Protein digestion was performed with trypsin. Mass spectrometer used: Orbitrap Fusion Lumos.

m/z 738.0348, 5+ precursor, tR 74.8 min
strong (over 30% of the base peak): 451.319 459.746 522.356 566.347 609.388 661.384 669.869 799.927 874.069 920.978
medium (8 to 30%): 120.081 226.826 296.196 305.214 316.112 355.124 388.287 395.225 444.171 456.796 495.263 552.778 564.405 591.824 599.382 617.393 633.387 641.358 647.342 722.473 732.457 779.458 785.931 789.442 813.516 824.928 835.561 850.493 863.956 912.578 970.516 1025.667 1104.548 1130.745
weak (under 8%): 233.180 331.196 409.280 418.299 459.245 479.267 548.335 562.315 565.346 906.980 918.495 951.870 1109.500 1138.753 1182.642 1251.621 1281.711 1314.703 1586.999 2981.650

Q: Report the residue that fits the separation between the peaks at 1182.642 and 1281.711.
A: Spacing 99.069 -> valine (V), residue mass 99.068.

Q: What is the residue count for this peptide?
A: 26 residues in total.

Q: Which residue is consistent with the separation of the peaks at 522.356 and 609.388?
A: The gap amounts to 87.032; the matching residue is serine (S) at residue mass 87.032.

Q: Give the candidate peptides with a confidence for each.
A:
* [TMTpro]-ISQVPTHDVGPYQNVPSK[TMTpro]PVVILSAK[TMTpro] (very strong, 99%)

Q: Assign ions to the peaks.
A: {"296.196": "y3-H2O++", "305.214": "whole tag", "409.280": "y5-H2O++", "418.299": "b1+", "451.319": "y1+", "522.356": "y2+", "591.824": "b8++", "599.382": "internal PSK[TMTpro]-H2O", "609.388": "y3+", "617.393": "internal PSK[TMTpro]", "633.387": "b3+", "641.358": "b9++", "669.869": "b10++", "722.473": "y4+", "732.457": "b4+", "799.927": "b12++", "813.516": "internal PSK[TMTpro]PV", "835.561": "y5+", "863.956": "b13++", "874.069": "y11++", "912.578": "internal PSK[TMTpro]PVV", "920.978": "b14++", "970.516": "b15++", "1130.745": "y8+", "1182.642": "b8+", "1281.711": "b9+"}
Probably mixed in: [TMTpro]-EAGVQEADFLANVDK[TMTpro] (3+, m/z 738.73): b3+ 562.315, y2+ 566.347, b4+ 661.384, y4+ 779.458, b5+ 789.442, y5+ 850.493, b8+ 1104.548, b9+ 1251.621